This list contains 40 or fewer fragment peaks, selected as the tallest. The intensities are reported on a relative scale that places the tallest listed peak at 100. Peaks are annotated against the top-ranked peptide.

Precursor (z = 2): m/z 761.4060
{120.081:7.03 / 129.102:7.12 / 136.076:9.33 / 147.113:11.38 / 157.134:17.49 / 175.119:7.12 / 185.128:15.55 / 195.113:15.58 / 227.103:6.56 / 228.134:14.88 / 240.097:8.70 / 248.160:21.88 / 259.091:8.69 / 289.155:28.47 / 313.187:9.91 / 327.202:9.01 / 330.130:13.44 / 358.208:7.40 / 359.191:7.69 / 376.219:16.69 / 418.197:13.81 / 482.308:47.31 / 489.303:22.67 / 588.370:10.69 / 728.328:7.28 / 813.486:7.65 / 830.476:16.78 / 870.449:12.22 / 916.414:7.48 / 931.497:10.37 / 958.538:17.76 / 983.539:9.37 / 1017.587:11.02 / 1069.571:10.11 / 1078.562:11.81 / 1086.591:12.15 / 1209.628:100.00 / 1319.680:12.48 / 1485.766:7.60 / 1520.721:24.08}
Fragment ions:
175.119 → y1 +R
482.308 → y4 +PLP
870.449 → y7 +C(cam)LD
983.539 → y8 +L
1209.628 → y10 +PE
185.128 → b2 +AL
313.187 → b3 +Q
1319.680 → y11-H2O
157.134 → a2
728.328 → int PELC(cam)LD
Sequence: ALQPELC(cam)LDPLPR (99%)
PTMs: carbamidomethylation on C7
Formula: C67H112N18O20S
Calculated mass: 1520.8021 Da
Error: -3.1 ppm
Share of listed intensity explained: 39%
Bonds covered: 6 of 12
Neutral mass: 1520.797 Da
Order not fixed by the main ion series: A1-L2, P4-E5, C7-D9, P10-P12

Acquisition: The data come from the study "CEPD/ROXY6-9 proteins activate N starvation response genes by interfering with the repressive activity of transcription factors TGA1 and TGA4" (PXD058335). The sample was sourced from Arabidopsis thaliana. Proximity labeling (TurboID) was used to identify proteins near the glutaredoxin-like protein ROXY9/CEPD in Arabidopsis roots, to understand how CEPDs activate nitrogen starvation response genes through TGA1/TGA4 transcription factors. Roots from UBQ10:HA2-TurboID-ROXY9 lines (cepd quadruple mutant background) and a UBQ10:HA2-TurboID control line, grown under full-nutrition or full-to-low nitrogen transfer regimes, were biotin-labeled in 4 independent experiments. Sample conditions: strain: Col-0; material: root; treatment: biotin 150 µM, 1 h; extract: streptavidin pull-down of biotinylated proteins. Digest: trypsin. The mass spectrometer used for acquisition was Q Exactive HF. Note that fragments of known charge are reported as if singly charged.